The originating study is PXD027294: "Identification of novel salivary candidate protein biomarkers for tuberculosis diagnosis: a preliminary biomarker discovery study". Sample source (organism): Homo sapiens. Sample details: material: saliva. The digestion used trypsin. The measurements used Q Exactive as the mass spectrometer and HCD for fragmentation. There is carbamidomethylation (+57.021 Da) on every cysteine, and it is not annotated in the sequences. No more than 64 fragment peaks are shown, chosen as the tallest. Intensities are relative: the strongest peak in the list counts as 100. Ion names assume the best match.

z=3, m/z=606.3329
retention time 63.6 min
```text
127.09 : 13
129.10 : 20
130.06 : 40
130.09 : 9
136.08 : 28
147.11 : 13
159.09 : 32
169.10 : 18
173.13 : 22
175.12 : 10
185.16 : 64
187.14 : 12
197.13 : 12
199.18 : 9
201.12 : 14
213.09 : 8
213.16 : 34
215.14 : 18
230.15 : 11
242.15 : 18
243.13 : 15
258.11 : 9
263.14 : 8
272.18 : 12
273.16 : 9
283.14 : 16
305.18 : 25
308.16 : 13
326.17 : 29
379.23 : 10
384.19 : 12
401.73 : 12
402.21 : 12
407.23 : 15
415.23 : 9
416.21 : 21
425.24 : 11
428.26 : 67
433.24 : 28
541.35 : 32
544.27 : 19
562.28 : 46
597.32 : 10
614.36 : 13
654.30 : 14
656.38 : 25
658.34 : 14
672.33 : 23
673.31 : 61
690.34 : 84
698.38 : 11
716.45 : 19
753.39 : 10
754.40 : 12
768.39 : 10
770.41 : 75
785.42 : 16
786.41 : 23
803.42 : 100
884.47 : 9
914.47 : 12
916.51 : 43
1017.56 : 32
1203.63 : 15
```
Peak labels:
* 129.10 = y1-H2O
* 130.09 = y1-NH3
* 147.11 = y1
* 159.09 = imm W
* 185.16 = a2
* 187.14 = TL-CO internal
* 197.13 = TL-H2O internal
* 213.16 = b2
* 215.14 = TL internal
* 230.15 = y2-H2O
* 242.15 = LQ internal
* 243.13 = LE internal
* 258.11 = QE internal
* 273.16 = TK[Carbamyl] internal
* 305.18 = y3
* 415.23 = y4-H2O
* 416.21 = y4-NH3
* 425.24 = b4-H2O
* 433.24 = y4
* 544.27 = y5-H2O
* 562.28 = y5
* 597.32 = b5-NH3
* 672.33 = y6-H2O
* 673.31 = y6-NH3
* 690.34 = y6
* 785.42 = b13^2+
* 803.42 = y7
* 916.51 = y8
* 1017.56 = y9
* 1203.63 = y10
Proposed peptide: VLETK[Carbamyl]WTLLQEQGTK
Confidence in the match: probable
Modifications: carbamylation on K5; Precursor error: +2.1 ppm; Explained intensity: 56%; Bond coverage: 11 of 14; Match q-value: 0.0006; From protein: Keratin, type II cytoskeletal 6A (KRT6A, P02538); Location: 190-204; Observed mass: 1815.977 Da; Order not fixed by the main ion series: V1-L2, E3-K5